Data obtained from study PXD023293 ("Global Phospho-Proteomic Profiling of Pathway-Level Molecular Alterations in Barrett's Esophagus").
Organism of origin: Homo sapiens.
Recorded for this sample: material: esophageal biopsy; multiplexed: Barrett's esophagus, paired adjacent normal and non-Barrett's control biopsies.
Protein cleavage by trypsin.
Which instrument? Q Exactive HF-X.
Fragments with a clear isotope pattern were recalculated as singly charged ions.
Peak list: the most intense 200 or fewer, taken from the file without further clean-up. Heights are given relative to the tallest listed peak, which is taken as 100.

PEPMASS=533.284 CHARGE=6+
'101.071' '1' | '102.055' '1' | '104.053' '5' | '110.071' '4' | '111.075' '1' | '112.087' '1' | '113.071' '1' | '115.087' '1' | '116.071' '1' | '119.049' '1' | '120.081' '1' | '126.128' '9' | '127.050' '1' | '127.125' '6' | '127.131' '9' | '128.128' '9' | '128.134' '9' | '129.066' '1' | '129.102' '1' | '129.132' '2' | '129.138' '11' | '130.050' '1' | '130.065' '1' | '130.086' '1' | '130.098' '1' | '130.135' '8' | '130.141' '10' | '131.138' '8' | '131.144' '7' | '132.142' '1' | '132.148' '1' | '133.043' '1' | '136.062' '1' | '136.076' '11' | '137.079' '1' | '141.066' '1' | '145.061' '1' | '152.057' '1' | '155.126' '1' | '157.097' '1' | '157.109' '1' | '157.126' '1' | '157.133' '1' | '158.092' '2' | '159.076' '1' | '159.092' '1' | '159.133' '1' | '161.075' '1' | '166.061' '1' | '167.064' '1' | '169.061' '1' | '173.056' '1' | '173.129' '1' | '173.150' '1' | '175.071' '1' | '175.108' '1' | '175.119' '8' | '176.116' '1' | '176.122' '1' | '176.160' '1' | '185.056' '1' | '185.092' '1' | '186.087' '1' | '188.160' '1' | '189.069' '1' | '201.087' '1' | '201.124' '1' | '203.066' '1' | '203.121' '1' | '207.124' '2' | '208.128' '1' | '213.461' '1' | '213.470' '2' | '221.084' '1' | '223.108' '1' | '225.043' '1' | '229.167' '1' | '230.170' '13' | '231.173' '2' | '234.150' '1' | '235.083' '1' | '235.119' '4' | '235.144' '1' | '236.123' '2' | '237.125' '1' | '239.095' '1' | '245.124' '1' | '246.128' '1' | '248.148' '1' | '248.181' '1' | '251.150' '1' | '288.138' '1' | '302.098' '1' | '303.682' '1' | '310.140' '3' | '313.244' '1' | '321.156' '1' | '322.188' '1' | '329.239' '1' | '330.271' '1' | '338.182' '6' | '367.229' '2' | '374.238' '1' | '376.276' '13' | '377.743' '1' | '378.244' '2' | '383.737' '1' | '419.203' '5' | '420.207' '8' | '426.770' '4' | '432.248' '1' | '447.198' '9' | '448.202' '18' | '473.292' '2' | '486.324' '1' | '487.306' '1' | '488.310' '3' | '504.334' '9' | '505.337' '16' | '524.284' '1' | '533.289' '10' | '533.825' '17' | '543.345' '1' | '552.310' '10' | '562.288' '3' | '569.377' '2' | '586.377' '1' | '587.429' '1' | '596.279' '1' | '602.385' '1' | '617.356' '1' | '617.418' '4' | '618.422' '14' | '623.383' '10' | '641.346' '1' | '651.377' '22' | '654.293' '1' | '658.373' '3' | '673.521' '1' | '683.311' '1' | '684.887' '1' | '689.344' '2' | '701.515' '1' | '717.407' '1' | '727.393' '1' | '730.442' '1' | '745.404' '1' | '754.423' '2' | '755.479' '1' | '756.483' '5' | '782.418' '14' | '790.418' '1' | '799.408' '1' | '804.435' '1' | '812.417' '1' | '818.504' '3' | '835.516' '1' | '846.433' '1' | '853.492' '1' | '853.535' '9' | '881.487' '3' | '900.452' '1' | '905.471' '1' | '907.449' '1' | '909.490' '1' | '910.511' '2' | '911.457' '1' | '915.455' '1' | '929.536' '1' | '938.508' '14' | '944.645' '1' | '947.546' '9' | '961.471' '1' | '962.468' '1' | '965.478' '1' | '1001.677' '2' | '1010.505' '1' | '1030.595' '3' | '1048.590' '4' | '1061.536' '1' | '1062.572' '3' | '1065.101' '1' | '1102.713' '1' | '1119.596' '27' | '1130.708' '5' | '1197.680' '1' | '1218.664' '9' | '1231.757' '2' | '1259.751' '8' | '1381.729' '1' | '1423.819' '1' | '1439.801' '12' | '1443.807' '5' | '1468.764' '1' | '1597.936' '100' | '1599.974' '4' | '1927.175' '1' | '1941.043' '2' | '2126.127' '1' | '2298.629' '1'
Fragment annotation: y1 +R 175.12, y4 2+ +QSK[TMT6plex] 374.24, y5 +A 818.50, y6 +E 947.55, y7 +D 1062.57, y8 +G 1119.60, y9 +V 1218.66, y10 +Y 1381.73, y11 +S 1468.76, y13 +K[TMT6plex]D 1941.04, y15 +GQ 2126.13, b1 +[TMT6plex]-H 367.23, b2 2+ +Q 248.15, b3 +G 552.31, b4 +V 651.38, b5 +M 782.42, b6 +V 881.49, b7 +G 938.51, y1-H2O 157.11, y1-NH3 158.09, y3-NH3 602.39, y4-NH3 730.44, y6-H2O 929.54, a4 623.38, a5 754.42, a6 853.49, a7 910.51, int. GVM 288.14, int. GDE 302.10, int. GQK[TMT6plex] 543.35, int. GQK[TMT6plex]D 658.37, Imm-Q 101.07, Imm-E 102.06, Imm-M 104.05, Imm-H 110.07, Imm-R-NH3 112.09, Imm-Y 136.08, cleaved tag 230.17, tag reporter 126.13, tag reporter 127.13, tag reporter 127.13, tag reporter 128.13, tag reporter 128.13, tag reporter 129.13, tag reporter 129.14, tag reporter 130.14, tag reporter 130.14, tag reporter 131.14, tag reporter 131.14, Imm-H iso1 111.08, tag reporter iso1 132.14, tag reporter iso1 132.15, Imm-Y iso1 137.08, y1 iso1 176.12, cleaved tag iso1 231.17
Peptide: [TMT6plex]-HQGVMVGMGQK[TMT6plex]DSYVGDEAQSK[TMT6plex]R
Probability correct: 99%
Modifications: a TMT 6/10/11-plex tag on the N-terminus, a TMT 6/10/11-plex tag on K11 and a TMT 6/10/11-plex tag on K22
Formula: C127[13C]12H227N36[15N]3O42S2
Share of listed intensity explained: 43%
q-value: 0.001